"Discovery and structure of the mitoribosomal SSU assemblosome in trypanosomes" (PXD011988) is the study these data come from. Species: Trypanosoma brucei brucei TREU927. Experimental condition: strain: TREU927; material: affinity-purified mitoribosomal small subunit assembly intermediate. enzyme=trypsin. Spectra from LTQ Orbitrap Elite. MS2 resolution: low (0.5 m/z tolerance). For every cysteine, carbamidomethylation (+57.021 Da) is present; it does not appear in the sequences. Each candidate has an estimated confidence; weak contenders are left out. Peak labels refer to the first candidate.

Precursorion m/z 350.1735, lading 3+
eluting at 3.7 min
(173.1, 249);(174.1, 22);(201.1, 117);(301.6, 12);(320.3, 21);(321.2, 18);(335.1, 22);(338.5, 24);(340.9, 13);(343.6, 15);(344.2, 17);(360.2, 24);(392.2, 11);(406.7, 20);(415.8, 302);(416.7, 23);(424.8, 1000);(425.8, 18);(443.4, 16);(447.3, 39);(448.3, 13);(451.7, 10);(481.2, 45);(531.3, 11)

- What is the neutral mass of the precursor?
  The expression (m/z − 1.00728) × 3 evaluates to 1047.499 Da.

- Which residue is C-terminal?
  Lysine, written K.

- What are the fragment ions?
  y3 447.3; y6²⁺ 360.2; y7²⁺ 424.8; y8²⁺ 481.2; b2 201.1; y7-H2O²⁺ 415.8; a2 173.1; y3+i 448.3

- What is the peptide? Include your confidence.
  SLENSAYHK
Reliability: 0.99

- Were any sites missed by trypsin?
  No site was missed.